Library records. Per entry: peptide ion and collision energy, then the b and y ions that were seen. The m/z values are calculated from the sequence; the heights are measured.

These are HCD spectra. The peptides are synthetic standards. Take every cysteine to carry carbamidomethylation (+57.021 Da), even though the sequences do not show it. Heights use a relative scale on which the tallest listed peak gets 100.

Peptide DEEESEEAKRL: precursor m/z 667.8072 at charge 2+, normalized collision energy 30
245.077 (95) b2; 288.203 (21) y2; 374.119 (50) b3; 416.298 (12) y3; 416.730 (14) y7++;
481.251 (25) y8++; 487.335 (30) y4; 503.162 (16) b4; 545.772 (63) y9++; 590.194 (6) b5;
602.260 (17) b10++; 610.294 (30) y10++; 616.378 (34) y5; 745.420 (32) y6; 832.452 (100) y7;
961.495 (54) y8; 1090.537 (47) y9

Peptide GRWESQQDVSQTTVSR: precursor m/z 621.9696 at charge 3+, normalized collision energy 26
175.119 (2) y1; 214.130 (3) b2; 262.151 (9) y2; 346.190 (4) y6++; 361.219 (9) y3;
372.675 (6) b6++; 389.706 (5) y7++; 436.704 (10) b7++; 439.241 (1) y8++; 462.267 (19) y4;
494.218 (36) b8++; 529.252 (17) b4; 543.752 (18) b9++; 560.783 (1) y10++; 563.315 (48) y5;
587.268 (8) b10++; 616.284 (19) b5; 651.297 (1) b11++; 691.373 (31) y6; 701.821 (5) b12++;
744.342 (25) b6; 778.405 (100) y7; 872.401 (9) b7; 877.474 (18) y8; 987.428 (40) b8;
992.501 (20) y9; 1086.496 (15) b9; 1120.559 (6) y10; 1173.528 (4) b10

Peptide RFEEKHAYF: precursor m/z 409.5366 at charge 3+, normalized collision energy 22
166.086 (52) y1; 304.177 (2) b2; 329.150 (8) y2; 333.174 (4) y5++; 397.695 (4) y6++;
414.212 (6) b6++; 433.219 (8) b3; 449.730 (44) b7++; 531.262 (100) b8++; 562.262 (8) b4;
665.341 (2) y5; 690.357 (3) b5

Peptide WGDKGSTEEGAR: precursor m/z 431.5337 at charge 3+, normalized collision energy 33
175.119 (32) y1; 246.156 (9) y2; 303.178 (85) y3; 359.135 (2) b3; 432.220 (100) y4;
467.733 (24) y9++; 525.247 (11) y10++; 544.251 (7) b5; 553.757 (29) y11++; 561.263 (47) y5;
631.283 (1) b6; 662.310 (23) y6; 732.331 (3) b7; 749.342 (23) y7; 806.364 (68) y8;
861.374 (2) b8; 934.459 (2) y9

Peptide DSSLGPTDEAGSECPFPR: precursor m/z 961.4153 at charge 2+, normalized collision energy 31
175.119 (17) y1; 203.066 (6) b2; 272.172 (35) y2; 290.098 (17) b3; 403.182 (3) b4;
419.240 (4) y3; 460.204 (6) b5; 516.293 (35) y4; 676.324 (41) y5; 731.817 (38) y13++;
760.328 (20) y14++; 805.366 (14) y6; 816.870 (5) y15++; 892.398 (25) y7; 949.420 (100) y8;
1020.457 (79) y9; 1149.499 (42) y10; 1246.507 (2) b13; 1264.526 (45) y11; 1365.574 (17) y12;
1462.627 (66) y13; 1519.648 (70) y14; 1632.732 (3) y15

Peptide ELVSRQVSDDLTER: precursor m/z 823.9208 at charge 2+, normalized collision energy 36
175.119 (69) y1; 243.134 (40) b2; 304.162 (7) y2; 342.202 (4) b3; 405.209 (8) y3;
429.234 (2) b4; 518.293 (100) y4; 565.278 (4) b10++; 585.336 (15) b5; 609.807 (3) y10++;
633.320 (67) y5; 653.323 (7) y11++; 702.857 (3) y12++; 713.394 (6) b6; 748.347 (8) y6;
759.400 (30) y13++; 812.462 (10) b7; 835.379 (34) y7; 899.495 (5) b8; 934.448 (22) y8;
1014.521 (60) b9; 1062.506 (22) y9; 1129.548 (85) b10; 1242.632 (10) b11; 1343.680 (5) b12;
1472.723 (10) b13

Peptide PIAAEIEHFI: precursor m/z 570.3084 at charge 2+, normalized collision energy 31
132.102 (2) y1; 211.144 (75) b2; 279.170 (15) y2; 282.181 (33) b3; 353.218 (10) b4;
416.229 (32) y3; 431.227 (44) b8++; 482.261 (10) b5; 504.761 (12) b9++; 545.272 (13) y4;
595.345 (7) b6; 658.356 (11) y5; 724.388 (13) b7; 787.398 (12) y6; 858.436 (23) y7;
861.446 (8) b8; 929.473 (100) y8; 1042.557 (18) y9

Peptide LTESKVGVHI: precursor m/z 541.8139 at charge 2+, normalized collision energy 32
132.102 (11) y1; 215.139 (43) b2; 269.161 (66) y2; 326.711 (3) y6++; 344.182 (3) b3;
358.203 (3) b7++; 368.229 (4) y3; 370.227 (14) y7++; 425.251 (30) y4; 431.214 (4) b4;
434.748 (14) y8++; 476.267 (34) b9++; 485.272 (100) y9++; 524.319 (35) y5; 652.414 (18) y6;
658.377 (16) b6; 715.398 (8) b7; 739.446 (61) y7; 814.467 (16) b8; 868.489 (74) y8;
951.526 (12) b9; 969.536 (35) y9

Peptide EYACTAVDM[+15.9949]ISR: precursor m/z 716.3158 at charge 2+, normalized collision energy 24
175.119 (10) y1; 262.151 (21) y2; 293.113 (37) b2; 364.150 (18) b3; 375.235 (11) y3;
522.270 (17) y4; 524.181 (9) b4; 534.744 (28) y9++; 570.263 (25) y10++; 625.229 (3) b5;
637.297 (84) y5; 651.794 (5) y11++; 696.266 (9) b6; 736.366 (81) y6; 795.334 (6) b7;
807.403 (86) y7; 908.451 (100) y8; 1057.396 (2) b9; 1068.481 (60) y9; 1139.518 (57) y10;
1170.481 (2) b10

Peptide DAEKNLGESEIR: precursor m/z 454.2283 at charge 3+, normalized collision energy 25
175.119 (16) y1; 187.071 (43) b2; 252.642 (15) y4++; 288.203 (38) y2; 316.114 (5) b3;
336.172 (3) b6++; 364.682 (8) b7++; 402.217 (2) y7++; 417.246 (20) y3; 429.204 (3) b8++;
444.209 (9) b4; 504.278 (100) y4; 523.285 (23) y9++; 558.252 (29) b5; 587.807 (55) y10++;
623.325 (6) y11++; 633.320 (44) y5; 671.336 (12) b6; 690.342 (48) y6; 728.357 (13) b7;
803.426 (6) y7; 857.400 (4) b8; 917.469 (10) y8

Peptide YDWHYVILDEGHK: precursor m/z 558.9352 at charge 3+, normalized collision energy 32
147.113 (8) y1; 235.622 (2) y4++; 279.098 (17) b2; 284.172 (17) y2; 293.135 (6) y5++;
301.622 (2) b4++; 341.193 (28) y3; 349.677 (20) y6++; 383.153 (11) b5++; 406.219 (6) y7++;
432.687 (7) b6++; 465.177 (2) b3; 470.236 (50) y4; 489.229 (1) b7++; 537.285 (1) y9++;
585.263 (100) y5; 602.236 (39) b4; 605.814 (28) y10++; 698.347 (95) y6; 698.854 (14) y11++;
756.367 (21) y12++; 765.299 (40) b5; 811.431 (38) y7; 864.367 (63) b6; 910.499 (16) y8;
977.452 (20) b7; 1073.563 (20) y9; 1210.621 (2) y10